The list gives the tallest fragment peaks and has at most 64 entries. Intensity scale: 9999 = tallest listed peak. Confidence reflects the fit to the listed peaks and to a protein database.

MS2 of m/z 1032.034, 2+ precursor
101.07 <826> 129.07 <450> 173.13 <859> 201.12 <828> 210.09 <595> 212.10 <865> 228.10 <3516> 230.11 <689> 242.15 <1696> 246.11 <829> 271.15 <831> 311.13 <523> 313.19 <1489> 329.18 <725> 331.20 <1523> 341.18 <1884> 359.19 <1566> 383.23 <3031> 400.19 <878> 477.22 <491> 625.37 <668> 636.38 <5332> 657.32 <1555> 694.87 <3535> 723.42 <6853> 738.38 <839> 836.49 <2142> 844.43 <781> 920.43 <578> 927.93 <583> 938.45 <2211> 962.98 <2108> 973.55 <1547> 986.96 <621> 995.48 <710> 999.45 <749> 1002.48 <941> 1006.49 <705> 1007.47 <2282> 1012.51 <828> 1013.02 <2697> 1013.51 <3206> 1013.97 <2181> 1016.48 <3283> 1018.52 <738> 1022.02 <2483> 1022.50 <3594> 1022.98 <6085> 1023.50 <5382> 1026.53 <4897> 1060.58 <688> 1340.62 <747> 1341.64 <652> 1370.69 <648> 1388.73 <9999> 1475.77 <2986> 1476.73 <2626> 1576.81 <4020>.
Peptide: ASSLQTSPGSSSHLSPRPPLG [99%]
Mods: none; Share of listed intensity explained: 49%; Bonds covered: 10 of 20; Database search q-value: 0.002; Source protein: Lysine-specific demethylase 2B (KDM2B, Q8NHM5); Residues: 818-838; Observed mass: 2062.053 Da; Cleavage: one end was not made by the enzyme
Ions assigned: 383.23 (y4) | 636.38 (y6) | 723.42 (y7) | 836.49 (y8) | 973.55 (y9) | 1388.73 (y14) | 694.87 (y14++) | 1475.77 (y15) | 738.38 (y15++) | 1576.81 (y16) | 246.11 (b3) | 359.19 (b4) | 228.10 (b3-H2O) | 341.18 (b4-H2O) | 657.32 (b7-H2O) | 331.20 (a4) | 173.13 (int SL-CO) | 201.12 (int SL) | 212.10 (int QT-H2O) | 230.11 (int QT) | 242.15 (int LQ) | 329.18 (int SLQ) | 101.07 (immonium Q)

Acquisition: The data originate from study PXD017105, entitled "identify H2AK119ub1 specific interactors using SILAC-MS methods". The sample was taken from Homo sapiens. Sample details: strain: HEK293T; material: nuclear extract pull-down; extract: mononucleosome pull-down, in-gel digest; bait: H2AK119ub1 mononucleosome and unmodified H2A mononucleosome mixed. The digesting enzyme was trypsin. Instrument: Q Exactive; fragmentation: HCD.